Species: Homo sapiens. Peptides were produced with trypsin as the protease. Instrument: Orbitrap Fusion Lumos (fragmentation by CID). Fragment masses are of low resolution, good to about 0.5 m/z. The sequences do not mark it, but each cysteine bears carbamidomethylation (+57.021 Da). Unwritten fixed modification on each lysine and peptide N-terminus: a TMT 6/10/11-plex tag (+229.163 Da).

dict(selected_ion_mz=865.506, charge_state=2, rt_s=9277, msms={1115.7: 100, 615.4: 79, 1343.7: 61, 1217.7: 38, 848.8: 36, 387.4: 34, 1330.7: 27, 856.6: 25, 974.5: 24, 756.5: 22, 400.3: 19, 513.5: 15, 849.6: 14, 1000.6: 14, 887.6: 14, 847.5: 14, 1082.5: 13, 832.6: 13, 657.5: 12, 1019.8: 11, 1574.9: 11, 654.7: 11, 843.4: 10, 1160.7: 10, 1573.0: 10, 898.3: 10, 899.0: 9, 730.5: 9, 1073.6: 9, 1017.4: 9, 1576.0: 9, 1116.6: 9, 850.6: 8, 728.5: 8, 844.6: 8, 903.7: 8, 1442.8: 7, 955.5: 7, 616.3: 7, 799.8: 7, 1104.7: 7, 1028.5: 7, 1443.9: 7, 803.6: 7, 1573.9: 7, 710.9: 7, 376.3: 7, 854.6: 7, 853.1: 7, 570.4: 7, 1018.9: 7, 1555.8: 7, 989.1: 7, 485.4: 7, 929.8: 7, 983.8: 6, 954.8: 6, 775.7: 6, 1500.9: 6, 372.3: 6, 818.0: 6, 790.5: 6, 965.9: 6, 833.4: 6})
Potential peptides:
#1 GLLGSVMLDLDVLR | 99%
Modifications: only the fixed ones
Molecular formula: C74[13C]4H137N18[15N]O22S
Bonds covered: 11 of 13
Protein: Mitochondrial ribosome-associated GTPase 1 (MTG1, Q9BT17)
Species: Homo sapiens
Neutral mass: 1728.997 Da
Peak identities: 372.3 [a2+], 387.4 [y3+], 400.3 [b2+], 485.4 [a3+], 513.5 [b3+], 570.4 [b4+], 615.4 [y5+], 616.3 [y5+ 13C], 657.5 [b5+], 728.5 [a6+], 730.5 [y6+], 756.5 [b6+], 843.4 [y7+], 856.6 [p-H2O++], 887.6 [b7+], 974.5 [y8+], 1000.6 [b8+], 1073.6 [y9+], 1115.7 [b9+], 1116.6 [b9+ 13C], 1160.7 [y10+], 1217.7 [y11+], 1330.7 [y12+], 1343.7 [b11+], 1442.8 [b12+], 1555.8 [b13+]